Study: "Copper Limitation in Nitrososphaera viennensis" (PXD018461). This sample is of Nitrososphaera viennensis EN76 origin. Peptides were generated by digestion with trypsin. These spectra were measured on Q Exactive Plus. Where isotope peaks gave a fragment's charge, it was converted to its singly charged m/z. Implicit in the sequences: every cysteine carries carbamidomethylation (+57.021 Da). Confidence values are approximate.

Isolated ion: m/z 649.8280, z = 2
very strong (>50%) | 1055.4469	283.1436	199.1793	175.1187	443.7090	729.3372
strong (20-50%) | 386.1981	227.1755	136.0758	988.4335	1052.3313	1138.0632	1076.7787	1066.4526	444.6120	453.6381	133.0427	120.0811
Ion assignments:
y1 175.12
y5++ 386.20
y6++ 443.71
b2 227.18
y8-NH3 1055.45
a2 199.18
imm Y 136.08
Leading candidate: ILADDYNRYR
Posterior probability: 0.90
Mods: none; Formula: C57H87N17O18; Monoisotopic mass: 1297.6415 Da; Share of listed intensity explained: 52%; Backbone bonds with an ion: 4 of 9; Protein: CBS domain-containing protein (NVIE_003940, A0A060HMZ3); Residues: 128-137; Organism: Nitrososphaera viennensis